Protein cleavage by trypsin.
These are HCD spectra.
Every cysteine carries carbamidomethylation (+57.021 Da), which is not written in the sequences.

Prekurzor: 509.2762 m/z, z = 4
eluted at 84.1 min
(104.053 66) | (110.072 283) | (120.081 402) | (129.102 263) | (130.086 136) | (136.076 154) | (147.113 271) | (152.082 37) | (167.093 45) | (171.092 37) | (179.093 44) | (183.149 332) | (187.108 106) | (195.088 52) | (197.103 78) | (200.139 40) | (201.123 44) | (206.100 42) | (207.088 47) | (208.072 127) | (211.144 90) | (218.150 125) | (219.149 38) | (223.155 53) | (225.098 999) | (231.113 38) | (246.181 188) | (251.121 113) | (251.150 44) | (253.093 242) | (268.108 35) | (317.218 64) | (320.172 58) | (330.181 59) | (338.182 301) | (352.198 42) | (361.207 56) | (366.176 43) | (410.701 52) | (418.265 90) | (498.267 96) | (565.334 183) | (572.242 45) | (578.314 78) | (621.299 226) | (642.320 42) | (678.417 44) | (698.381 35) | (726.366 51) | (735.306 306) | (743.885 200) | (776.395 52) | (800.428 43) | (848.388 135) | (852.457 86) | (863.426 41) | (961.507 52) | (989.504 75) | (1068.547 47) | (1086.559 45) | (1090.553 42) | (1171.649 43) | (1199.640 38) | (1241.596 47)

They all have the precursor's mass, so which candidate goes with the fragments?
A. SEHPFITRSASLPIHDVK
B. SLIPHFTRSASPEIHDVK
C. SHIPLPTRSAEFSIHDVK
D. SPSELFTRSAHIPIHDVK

Pick C, SHIPLPTRSAEFSIHDVK.

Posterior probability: 0.99
Ions assigned: y(1) = 147.113, y(2) = 246.181, y(3) = 361.207, y(4) = 498.267, y(6) = 698.381, y(13)^2 = 743.885, y(14)^2 = 800.428, b(2) = 225.098, b(3) = 338.182, y(1)-H2O = 129.102, y(1)-NH3 = 130.086, b(2)-H2O = 207.088, b(3)-H2O = 320.172, a(2) = 197.103, IP-CO internal = 183.149, SI internal = 201.123, IP internal = 211.144, HI-CO internal = 223.155, HI internal = 251.150, HD internal = 253.093, IHD internal = 366.176, PTRSAE internal = 642.320, imm(H) = 110.072, imm(F) = 120.081